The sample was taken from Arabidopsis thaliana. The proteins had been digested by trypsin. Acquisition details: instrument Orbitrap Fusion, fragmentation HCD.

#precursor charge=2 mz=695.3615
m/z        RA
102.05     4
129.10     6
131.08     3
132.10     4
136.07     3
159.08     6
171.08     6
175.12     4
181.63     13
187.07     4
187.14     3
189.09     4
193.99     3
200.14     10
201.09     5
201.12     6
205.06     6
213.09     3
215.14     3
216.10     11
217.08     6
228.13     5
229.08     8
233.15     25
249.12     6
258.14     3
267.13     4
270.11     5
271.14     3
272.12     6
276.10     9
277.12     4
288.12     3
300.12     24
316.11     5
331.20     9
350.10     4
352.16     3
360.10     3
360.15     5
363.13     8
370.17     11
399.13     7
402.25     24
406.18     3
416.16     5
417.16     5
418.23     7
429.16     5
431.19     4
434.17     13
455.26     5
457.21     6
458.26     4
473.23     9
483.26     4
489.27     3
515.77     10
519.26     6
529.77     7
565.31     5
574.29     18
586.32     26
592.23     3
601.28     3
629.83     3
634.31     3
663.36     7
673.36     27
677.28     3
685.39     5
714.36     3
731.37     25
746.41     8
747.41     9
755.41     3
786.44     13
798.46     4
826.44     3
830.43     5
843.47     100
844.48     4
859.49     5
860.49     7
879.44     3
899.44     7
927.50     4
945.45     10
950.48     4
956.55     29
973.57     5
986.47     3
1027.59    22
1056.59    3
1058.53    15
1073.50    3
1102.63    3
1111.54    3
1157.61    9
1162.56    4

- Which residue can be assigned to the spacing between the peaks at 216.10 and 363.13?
  They sit 147.03 apart, and that matches methionine (M) with oxidation (residue mass 147.04).

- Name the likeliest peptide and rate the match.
  SAGM[Oxidation]AIGIVGDAGVR (prob. 99%)

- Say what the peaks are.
  843.47 y(9)+, 956.55 y(10)+, 673.36 y(7)+, 402.25 y(4)+, 1027.59 y(11)+, 574.29 y(6)+, 434.17 b(5)+, 786.44 y(8)+, 216.10 b(3)+, 370.17 b(5)-CH4SO+, 276.10 AGM[Oxidation] internal, 1157.61 y(12)-NH3+, 363.13 b(4)+, 663.36 parent-CH4SO++, 159.08 b(2)+, 272.12 VGD internal, 228.13 AGV internal, 416.16 b(5)-H2O+, 175.12 y(1)+, 483.26 b(6)-CH4SO+, 131.08 a(2)+, 826.44 y(9)-NH3+, 406.18 a(5)+

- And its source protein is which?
  V-type proton ATPase subunit c2 (VHA-c2, P59228), residues 108 to 122 (not unique: other genes encoding it, 5).

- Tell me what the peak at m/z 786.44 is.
  m/z 786.44 = y(8)+; the last 8 residues (IVGDAGVR), charge 1+.